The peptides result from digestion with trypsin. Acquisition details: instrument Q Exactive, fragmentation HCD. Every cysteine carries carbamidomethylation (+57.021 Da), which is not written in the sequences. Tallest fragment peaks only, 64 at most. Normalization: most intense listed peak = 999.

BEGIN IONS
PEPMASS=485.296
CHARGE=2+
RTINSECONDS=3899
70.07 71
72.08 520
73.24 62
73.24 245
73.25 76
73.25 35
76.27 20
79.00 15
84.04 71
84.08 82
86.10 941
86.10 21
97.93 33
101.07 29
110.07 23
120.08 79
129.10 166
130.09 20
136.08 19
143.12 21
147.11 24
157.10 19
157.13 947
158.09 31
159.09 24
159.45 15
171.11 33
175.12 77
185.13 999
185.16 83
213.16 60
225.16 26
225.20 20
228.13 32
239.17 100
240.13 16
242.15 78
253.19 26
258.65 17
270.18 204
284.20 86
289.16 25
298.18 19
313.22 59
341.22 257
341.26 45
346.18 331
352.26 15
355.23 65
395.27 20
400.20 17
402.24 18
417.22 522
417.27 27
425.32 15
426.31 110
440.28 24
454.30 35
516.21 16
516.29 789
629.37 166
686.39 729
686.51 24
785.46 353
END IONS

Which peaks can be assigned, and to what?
{"175.12": "y1 +R", "289.16": "y3 +GG", "346.18": "y4 +G", "417.22": "y5 +A", "516.29": "y6 +V", "258.65": "y6(2+)", "629.37": "y7 +I", "686.39": "y8 +G", "785.46": "y9 +V", "185.13": "b2 +AL", "284.20": "b3 +V", "341.22": "b4 +G", "454.30": "b5 +I", "158.09": "y1-NH3", "400.20": "y5-NH3", "157.13": "a2", "313.22": "a4", "426.31": "a5", "129.10": "VG-CO internal", "143.12": "GI-CO internal", "157.10": "VG internal", "171.11": "GI internal", "185.16": "LV-CO internal", "213.16": "LV internal", "228.13": "VAG internal", "270.18": "LVG internal", "72.08": "immonium V", "86.10": "immonium L/I"}

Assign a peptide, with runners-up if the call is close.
{"ALVGIVAGGGR": "99%"}

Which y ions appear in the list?
y1, y3, y4, y5, y6, y7, y8 and y9.

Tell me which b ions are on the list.
b2, b3, b4 and b5.

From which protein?
Large ribosomal subunit protein uL2 (NEMVEDRAFT_v1g234970, A7S5T9), residues 164 to 174.

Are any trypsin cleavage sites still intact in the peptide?
None.